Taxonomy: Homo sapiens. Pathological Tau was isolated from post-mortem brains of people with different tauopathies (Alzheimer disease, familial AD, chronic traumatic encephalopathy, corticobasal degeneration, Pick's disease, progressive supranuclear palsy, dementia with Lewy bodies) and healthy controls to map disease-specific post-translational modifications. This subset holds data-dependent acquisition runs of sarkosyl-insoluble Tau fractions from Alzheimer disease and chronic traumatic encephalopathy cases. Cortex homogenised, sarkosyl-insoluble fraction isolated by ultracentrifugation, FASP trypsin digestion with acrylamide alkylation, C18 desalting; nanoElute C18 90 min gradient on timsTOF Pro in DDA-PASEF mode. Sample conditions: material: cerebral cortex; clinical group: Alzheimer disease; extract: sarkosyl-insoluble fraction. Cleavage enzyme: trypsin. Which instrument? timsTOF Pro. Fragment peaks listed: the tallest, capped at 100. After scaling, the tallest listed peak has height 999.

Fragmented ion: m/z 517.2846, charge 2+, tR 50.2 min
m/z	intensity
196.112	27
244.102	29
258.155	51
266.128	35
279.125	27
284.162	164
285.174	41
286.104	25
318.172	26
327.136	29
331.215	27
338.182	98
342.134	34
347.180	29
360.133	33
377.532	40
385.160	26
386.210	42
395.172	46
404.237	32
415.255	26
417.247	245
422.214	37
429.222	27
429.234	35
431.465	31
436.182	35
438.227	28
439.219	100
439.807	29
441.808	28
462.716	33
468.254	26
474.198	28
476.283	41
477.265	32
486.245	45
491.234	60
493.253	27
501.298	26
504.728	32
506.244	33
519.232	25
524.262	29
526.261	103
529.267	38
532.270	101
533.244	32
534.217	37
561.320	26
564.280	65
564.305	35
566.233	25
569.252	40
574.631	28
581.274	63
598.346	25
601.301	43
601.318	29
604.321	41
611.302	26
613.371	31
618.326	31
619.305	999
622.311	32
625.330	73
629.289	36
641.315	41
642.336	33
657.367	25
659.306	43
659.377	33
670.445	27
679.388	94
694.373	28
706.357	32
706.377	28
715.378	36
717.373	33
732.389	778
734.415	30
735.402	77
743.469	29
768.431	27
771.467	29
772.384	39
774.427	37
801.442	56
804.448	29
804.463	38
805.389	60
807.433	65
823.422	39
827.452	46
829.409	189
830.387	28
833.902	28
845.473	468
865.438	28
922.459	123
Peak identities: 284.162 (b3-H2O); 415.255 (b4); 417.247 (y3); 429.234 (internal LLSD); 532.270 (y4); 619.305 (y5); 732.389 (y6); 845.473 (y7)
Proposed sequence: STLLSDIER
Posterior probability: 99%
PTMs: none; Bonds covered: 5 of 8; From protein: Deoxyribose-phosphate aldolase (DERA, Q9Y315); Protein positions: 291-299; Taxon: Homo sapiens; Residues the ladder does not order: S1-T2, I7-R9